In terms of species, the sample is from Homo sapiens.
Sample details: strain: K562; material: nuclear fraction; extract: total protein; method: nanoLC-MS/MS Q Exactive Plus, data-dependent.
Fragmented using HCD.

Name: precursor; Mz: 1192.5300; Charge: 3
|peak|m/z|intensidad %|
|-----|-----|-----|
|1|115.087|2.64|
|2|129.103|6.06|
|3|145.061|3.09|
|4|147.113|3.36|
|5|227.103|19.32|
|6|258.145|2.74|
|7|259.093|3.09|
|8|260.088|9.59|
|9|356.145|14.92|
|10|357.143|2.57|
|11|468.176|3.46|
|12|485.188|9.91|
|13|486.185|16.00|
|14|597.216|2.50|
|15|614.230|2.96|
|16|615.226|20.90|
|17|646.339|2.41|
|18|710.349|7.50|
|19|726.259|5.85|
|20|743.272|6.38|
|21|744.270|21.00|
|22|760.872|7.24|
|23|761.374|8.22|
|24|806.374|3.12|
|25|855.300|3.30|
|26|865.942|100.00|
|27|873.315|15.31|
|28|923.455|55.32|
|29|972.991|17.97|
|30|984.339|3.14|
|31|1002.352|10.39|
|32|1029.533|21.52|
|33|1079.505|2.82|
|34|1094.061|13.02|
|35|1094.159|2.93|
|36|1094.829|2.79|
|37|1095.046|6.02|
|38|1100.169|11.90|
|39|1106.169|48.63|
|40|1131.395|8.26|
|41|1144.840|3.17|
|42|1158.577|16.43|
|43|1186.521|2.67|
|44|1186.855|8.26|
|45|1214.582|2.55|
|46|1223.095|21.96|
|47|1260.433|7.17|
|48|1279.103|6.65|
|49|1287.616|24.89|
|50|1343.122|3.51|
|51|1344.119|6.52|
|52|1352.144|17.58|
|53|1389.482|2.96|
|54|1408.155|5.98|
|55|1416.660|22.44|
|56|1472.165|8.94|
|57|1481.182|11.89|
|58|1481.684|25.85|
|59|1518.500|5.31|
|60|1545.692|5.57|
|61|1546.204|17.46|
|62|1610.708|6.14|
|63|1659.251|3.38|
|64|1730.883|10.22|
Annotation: {"147.11": "y1+", "646.34": "y5+", "806.37": "y6+", "710.35": "y11++", "760.87": "y12++", "1730.88": "y14+", "865.94": "y14++", "923.46": "y15++", "972.99": "y16++", "1029.53": "y17++", "1094.06": "y18++", "1158.58": "y19++", "1223.10": "y20++", "1287.62": "y21++", "1352.14": "y22++", "1416.66": "y23++", "1481.18": "y24++", "1545.69": "y25++", "1106.17": "y27+++", "145.06": "b2+", "260.09": "b3+", "357.14": "b4+", "486.19": "b5+", "615.23": "b6+", "744.27": "b7+", "873.32": "b8+", "1002.35": "b9+", "1131.40": "b10+", "1260.43": "b11+", "1389.48": "b12+", "129.10": "y1-H2O+", "258.15": "y2-H2O+", "1214.58": "y20-NH3++", "1279.10": "y21-NH3++", "1343.12": "y22-H2O++", "1408.16": "y23-NH3++", "1472.17": "y24-H2O++", "468.18": "b5-H2O+", "597.22": "b6-H2O+", "726.26": "b7-H2O+", "855.30": "b8-H2O+", "984.34": "b9-H2O+", "1186.52": "precursor-H2O+++", "1186.86": "precursor-NH3+++", "227.10": "internal PE", "259.09": "internal EE", "356.15": "internal PEE", "485.19": "internal PEEE", "614.23": "internal PEEEE", "743.27": "internal PEEEEE", "761.37": "y12++ isotope", "1481.68": "y24++ isotope", "1546.20": "y25++ isotope"}
ID: SGDPEEEEEEEEELVDPLTTVREQC(cam)EQLEK
Confidence: firm
Mods: carbamidomethylation on C25
Elemental formula: C146H231N37O65S
Bonds covered: 20 of 29